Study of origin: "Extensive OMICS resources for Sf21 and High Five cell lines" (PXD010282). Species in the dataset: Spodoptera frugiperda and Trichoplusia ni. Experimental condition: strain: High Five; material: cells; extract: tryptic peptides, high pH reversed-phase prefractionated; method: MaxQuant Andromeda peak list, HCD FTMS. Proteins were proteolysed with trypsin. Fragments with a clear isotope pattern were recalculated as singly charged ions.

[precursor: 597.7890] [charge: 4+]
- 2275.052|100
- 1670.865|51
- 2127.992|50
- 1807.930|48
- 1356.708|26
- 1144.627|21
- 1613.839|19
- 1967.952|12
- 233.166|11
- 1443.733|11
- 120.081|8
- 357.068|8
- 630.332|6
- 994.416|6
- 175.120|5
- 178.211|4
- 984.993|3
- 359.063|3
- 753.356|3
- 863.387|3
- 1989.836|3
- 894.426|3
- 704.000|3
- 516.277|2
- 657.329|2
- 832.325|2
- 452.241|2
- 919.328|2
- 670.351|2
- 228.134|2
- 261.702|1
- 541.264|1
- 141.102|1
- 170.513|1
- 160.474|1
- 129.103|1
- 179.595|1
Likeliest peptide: IFC[Carbamidomethyl]C[Carbamidomethyl]HGGLSPDLQAMEQIRR
P(correct): 0.99
Formula: C100H162N32O30S3
Theoretical neutral mass: 2387.1297 Da
Mass error: -1.2 ppm
Intensity explained: 88%
Organism: Spodoptera frugiperda
Neutral mass: 2387.127 Da
Fragment matches:
| m/z | ion |
|---|---|
| 120.081 | imm. F |
| 175.120 | y(1) |
| 228.134 | GGL internal |
| 233.166 | a(2) |
| 452.241 | y(7)++ |
| 516.277 | y(8)++ |
| 630.332 | y(10)++ |
| 670.351 | y(11)-NH3++ |
| 832.325 | b(7) |
| 1144.627 | y(9) |
| 1356.708 | y(11) |
| 1443.733 | y(12) |
| 1613.839 | y(14) |
| 1670.865 | y(15) |
| 1807.930 | y(16) |
| 1967.952 | y(17) |
| 2127.992 | y(18) |
| 2275.052 | y(19) |